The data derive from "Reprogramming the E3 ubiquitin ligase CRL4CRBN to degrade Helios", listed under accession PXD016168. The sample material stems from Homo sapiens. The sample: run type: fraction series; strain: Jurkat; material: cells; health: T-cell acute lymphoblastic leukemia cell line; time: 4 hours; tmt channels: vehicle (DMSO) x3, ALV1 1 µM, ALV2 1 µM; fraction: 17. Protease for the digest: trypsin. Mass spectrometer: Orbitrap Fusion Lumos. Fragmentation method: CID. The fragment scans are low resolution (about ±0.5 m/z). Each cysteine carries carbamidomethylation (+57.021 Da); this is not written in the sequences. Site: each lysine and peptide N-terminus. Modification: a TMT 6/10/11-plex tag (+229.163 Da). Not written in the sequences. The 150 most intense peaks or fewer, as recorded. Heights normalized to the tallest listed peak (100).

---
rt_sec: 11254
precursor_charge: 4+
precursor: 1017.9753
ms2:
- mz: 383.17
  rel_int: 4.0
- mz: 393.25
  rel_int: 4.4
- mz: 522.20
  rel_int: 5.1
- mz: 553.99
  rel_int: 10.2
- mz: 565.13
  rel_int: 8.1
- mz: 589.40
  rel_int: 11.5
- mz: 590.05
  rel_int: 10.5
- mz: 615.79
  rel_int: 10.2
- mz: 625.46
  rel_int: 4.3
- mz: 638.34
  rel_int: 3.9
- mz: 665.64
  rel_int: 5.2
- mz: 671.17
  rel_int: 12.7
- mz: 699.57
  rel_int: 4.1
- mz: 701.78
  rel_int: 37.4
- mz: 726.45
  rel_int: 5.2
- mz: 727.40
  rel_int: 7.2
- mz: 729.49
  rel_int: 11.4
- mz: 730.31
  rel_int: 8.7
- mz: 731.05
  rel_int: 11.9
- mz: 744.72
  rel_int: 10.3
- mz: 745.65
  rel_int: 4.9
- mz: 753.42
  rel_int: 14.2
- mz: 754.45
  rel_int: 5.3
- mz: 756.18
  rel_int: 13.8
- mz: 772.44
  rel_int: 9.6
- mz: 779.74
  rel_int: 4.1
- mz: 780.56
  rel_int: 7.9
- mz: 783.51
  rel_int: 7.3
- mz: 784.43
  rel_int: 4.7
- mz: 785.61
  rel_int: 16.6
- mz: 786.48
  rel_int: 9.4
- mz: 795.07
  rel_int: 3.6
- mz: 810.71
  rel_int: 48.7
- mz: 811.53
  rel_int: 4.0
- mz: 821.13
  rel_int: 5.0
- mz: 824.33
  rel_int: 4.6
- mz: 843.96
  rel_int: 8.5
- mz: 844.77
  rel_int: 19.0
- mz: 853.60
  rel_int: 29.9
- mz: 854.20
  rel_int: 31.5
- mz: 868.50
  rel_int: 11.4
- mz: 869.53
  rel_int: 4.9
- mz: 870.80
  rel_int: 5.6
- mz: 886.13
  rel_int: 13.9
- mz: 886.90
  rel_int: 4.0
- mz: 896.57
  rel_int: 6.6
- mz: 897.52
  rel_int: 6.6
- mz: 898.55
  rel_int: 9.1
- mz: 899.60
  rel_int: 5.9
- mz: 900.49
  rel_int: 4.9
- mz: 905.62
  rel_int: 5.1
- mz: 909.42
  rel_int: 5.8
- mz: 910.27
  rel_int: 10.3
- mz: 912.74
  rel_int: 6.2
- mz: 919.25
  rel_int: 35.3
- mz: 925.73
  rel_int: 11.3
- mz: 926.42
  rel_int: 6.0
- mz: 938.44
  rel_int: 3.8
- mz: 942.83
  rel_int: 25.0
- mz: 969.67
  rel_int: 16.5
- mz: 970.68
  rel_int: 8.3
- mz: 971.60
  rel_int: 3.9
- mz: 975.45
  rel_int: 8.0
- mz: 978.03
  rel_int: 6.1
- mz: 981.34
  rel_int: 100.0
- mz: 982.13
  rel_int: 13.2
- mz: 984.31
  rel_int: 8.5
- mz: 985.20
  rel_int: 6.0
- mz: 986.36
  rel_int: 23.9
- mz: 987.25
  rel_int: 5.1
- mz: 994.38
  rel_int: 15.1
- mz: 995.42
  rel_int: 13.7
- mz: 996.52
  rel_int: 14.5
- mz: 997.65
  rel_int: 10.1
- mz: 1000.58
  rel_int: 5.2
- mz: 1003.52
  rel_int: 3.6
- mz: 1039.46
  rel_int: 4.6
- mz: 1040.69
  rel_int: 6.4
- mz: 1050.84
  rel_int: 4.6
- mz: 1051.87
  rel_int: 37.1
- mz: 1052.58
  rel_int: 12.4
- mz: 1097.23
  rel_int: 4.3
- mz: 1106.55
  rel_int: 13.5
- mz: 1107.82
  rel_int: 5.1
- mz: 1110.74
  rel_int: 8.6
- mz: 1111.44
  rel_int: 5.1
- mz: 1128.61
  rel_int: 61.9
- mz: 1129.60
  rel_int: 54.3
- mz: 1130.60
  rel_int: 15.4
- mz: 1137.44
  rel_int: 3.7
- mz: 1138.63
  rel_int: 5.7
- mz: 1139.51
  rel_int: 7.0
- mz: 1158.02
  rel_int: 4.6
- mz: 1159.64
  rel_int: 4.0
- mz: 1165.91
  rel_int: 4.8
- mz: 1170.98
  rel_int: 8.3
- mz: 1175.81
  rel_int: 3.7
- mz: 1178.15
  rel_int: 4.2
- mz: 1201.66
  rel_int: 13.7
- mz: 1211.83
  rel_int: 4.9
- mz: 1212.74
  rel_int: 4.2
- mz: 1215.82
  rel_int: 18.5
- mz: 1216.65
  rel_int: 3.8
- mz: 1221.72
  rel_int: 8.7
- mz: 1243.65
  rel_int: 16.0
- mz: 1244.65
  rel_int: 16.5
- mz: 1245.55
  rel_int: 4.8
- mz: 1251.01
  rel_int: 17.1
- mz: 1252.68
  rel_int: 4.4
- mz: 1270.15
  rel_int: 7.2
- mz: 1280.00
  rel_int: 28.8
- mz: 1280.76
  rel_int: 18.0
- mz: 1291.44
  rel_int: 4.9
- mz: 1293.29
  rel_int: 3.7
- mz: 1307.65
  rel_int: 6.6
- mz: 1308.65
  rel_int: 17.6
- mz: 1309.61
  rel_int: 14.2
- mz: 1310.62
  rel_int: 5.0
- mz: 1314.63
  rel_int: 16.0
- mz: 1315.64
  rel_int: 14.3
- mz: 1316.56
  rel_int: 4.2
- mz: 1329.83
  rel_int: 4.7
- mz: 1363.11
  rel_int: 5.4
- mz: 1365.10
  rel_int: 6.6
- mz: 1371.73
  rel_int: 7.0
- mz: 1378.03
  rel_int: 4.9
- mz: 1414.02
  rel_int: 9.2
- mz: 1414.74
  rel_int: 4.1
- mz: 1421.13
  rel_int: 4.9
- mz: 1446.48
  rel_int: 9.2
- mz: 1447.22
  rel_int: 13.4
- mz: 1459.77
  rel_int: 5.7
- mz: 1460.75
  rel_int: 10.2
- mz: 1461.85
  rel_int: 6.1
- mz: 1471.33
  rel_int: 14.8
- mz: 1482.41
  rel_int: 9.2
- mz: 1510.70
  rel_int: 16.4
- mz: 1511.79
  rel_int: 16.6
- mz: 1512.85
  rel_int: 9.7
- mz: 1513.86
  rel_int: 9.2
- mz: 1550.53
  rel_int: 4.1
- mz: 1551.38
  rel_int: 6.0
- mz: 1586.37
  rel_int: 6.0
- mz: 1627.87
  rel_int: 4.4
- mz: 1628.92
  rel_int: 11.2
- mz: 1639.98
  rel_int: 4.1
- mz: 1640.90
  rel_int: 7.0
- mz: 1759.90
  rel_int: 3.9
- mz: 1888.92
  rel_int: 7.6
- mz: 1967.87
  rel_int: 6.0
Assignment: ITAAQALAHAYFAQ(deam)YHDPDDEPVADPYDQSFESR [weak, 60%]; or something unlisted [weak, 40%]
Peaks accounted for: b9²⁺ (553.99) | y9²⁺ (565.13) | b10²⁺ (589.40) | y5 (625.46) | b11²⁺ (671.17) | b17³⁺ (701.78) | b12²⁺ (744.72) | y6 (753.42) | y6 iso1 (754.45) | y13²⁺ (756.18) | b6 (785.61) | b6 iso1 (786.48) | b14²⁺ (844.77) | b21³⁺ (854.20) | y7 (868.50) | y7 iso1 (869.53) | b7 (898.55) | b7 iso1 (899.60) | b23³⁺ (919.25) | b8 (969.67) | b8 iso1 (970.68) | b25³⁺ (981.34) | y17²⁺ (984.31) | b17²⁺ or y27-H2O³⁺ (1051.87) | b28³⁺ or b9 (1106.55) | y9 (1128.61) | y9 iso1 (1129.60) | b20²⁺ (1215.82) | y10 (1243.65) | y11 (1314.63) | y11 iso1 (1315.64) | y23²⁺ (1365.10) | b24²⁺ (1414.02) | b25²⁺ (1471.33) | y25²⁺ (1482.41) | y13 (1510.70) | y27²⁺ (1586.37)